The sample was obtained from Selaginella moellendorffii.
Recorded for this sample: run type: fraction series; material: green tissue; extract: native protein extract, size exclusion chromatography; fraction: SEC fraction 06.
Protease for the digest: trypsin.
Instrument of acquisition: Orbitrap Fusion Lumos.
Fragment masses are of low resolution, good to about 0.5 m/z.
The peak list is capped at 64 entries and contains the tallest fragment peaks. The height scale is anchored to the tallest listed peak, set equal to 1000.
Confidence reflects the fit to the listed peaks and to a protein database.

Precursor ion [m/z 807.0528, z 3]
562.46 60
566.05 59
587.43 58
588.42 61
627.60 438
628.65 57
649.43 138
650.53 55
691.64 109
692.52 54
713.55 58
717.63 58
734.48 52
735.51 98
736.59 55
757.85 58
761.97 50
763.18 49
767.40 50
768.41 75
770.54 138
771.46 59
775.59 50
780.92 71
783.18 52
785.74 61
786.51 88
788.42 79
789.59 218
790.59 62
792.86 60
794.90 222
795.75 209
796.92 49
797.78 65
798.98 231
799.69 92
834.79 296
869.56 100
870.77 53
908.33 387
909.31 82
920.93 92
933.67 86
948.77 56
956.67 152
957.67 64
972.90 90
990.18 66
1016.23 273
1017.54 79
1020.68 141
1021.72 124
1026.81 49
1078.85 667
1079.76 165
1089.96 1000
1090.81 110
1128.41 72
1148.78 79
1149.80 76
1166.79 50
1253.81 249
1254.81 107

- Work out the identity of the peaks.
  562.46 is y6 | 587.43 is b5-H2O | 588.42 is b5-NH3 | 627.60 is y13^2 | 649.43 is y7 | 650.53 is y7 isotope | 691.64 is y14^2 | 734.48 is b6-H2O | 735.51 is b6-NH3 | 736.59 is b6-NH3 isotope | 770.54 is y16^2 | 798.98 is y17^2 | 834.79 is y18^2 | 869.56 is y9 | 908.33 is y19^2 | 956.67 is y10 | 957.67 is y10 isotope | 972.90 is y20^2 | 1016.23 is y21^2 | 1020.68 is b10-H2O | 1078.85 is b22-H2O^2 | 1089.96 is y22^2 | 1148.78 is b11-H2O | 1166.79 is b11 | 1253.81 is y13 | 1254.81 is y13 isotope

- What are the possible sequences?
  1) QIFSEFAGGTKPAESGYSGSGDVK | very strong